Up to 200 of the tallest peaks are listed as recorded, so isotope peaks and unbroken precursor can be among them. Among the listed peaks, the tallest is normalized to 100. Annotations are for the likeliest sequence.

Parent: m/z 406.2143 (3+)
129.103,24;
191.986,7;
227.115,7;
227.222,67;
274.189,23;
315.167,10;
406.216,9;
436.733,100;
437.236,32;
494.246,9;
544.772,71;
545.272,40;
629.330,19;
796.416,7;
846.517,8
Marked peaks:
y2 274.19
y5²⁺ 315.17
prec³⁺ 406.22
y7²⁺ 436.73
y7²⁺ iso1 437.24
y8²⁺ 494.25
y9²⁺ 544.77
y9²⁺ iso1 545.27
y5 629.33
Best hit: KTDSRPEEVR (99%)
Modified residues: none; Formula: C49H85N17O19; Calculated monoisotopic mass: 1215.6208 Da; Intensity explained: 72%; Backbone bonds with an ion: 5 of 9; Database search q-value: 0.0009; Protein: Serine/arginine repetitive matrix 2 (srrm2, F1QLP6); Position in protein: 288-297; Taxon: Danio rerio; Precursor neutral mass: 1215.621 Da; Stretches of unproven order: S4-R5, P6-E8, V9-R10

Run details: The origin of the sample is Danio rerio. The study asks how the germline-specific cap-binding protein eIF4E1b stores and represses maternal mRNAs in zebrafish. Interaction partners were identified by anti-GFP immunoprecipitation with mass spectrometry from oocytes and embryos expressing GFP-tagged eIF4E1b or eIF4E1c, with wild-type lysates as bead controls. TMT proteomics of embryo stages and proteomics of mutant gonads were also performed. Anti-GFP agarose immunoprecipitation from oocyte or embryo lysates, on-bead tryptic digestion; nanoLC (PepMap C18, 120 min gradient) on Orbitrap Exploris 480 or Orbitrap Eclipse with FAIMS, data-dependent acquisition. Digest: trypsin. Fragmentation type: HCD.